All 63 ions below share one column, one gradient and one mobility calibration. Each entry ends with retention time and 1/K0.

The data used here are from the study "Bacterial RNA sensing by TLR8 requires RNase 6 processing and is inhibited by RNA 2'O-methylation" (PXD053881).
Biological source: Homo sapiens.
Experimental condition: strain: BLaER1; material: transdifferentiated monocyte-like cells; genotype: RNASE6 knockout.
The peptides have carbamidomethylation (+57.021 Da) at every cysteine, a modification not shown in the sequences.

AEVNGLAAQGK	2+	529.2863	11.5	0.861
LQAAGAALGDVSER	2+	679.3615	35.6	0.979
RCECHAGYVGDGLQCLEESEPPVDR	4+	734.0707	55.5	0.884
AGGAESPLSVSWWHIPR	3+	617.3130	77.7	0.878
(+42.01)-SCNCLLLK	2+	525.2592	42.0	0.887
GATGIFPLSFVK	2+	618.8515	81.3	0.923
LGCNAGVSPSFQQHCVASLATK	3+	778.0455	46.4	0.935
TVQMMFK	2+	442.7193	34.4	0.775
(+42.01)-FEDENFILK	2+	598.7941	78.8	0.912
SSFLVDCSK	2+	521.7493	27.8	0.850
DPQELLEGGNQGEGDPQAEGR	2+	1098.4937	45.1	1.149
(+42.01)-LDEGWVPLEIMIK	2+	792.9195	93.9	1.035
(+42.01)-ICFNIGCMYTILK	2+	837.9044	92.5	1.064
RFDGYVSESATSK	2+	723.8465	17.7	0.984
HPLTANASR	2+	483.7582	2.9	0.826
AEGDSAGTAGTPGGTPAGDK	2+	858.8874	9.4	1.025
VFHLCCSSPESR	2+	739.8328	23.0	0.974
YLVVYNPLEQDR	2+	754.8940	69.9	1.009
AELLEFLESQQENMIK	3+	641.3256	86.4	0.923
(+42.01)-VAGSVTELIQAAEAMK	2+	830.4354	92.2	1.131
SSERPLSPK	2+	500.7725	5.7	0.839
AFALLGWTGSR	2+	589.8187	75.9	0.909
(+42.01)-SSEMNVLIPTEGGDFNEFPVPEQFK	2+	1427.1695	89.9	1.376
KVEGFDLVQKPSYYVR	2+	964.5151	52.5	1.178
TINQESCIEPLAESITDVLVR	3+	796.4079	89.7	1.047
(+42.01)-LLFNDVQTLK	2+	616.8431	79.6	0.937
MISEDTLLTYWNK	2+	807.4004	79.6	1.044
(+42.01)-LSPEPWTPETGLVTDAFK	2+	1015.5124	86.6	1.189
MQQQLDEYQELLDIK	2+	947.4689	77.9	1.134
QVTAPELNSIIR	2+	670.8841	61.9	0.941
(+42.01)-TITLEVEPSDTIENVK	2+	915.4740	72.4	1.115
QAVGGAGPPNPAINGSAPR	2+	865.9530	30.1	1.049
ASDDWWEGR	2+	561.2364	44.3	0.835
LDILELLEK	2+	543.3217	88.2	0.861
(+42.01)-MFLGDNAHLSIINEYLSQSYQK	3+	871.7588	90.4	0.987
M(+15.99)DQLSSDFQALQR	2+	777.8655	56.6	1.011
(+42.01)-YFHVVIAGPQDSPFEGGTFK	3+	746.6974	85.5	0.894
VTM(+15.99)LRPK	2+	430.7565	4.3	0.768
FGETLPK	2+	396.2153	23.0	0.741
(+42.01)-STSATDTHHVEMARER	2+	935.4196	63.8	1.090
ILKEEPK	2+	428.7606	5.9	0.835
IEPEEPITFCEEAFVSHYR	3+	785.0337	73.3	0.978
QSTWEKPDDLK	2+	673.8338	20.3	0.966
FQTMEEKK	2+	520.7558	6.9	0.851
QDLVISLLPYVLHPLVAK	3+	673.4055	92.8	0.968
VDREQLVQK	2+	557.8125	8.0	0.892
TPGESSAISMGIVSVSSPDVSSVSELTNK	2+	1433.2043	80.1	1.393
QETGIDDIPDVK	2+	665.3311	44.2	0.935
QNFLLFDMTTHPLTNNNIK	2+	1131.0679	79.4	1.259
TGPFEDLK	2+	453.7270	34.0	0.803
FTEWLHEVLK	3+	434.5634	67.3	0.731
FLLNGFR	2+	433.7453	59.9	0.785
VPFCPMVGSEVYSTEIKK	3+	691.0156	63.3	0.945
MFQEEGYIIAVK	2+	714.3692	65.8	1.050
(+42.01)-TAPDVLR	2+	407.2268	25.8	0.757
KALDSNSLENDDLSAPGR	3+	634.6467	34.1	0.901
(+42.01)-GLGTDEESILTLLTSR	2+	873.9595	91.1	1.091
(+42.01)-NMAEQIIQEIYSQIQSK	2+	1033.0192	95.3	1.277
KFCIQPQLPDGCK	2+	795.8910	44.4	1.017
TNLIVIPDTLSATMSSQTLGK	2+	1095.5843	84.6	1.235
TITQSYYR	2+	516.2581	17.4	0.855
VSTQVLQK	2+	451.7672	12.7	0.785
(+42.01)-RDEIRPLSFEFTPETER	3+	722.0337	41.0	0.878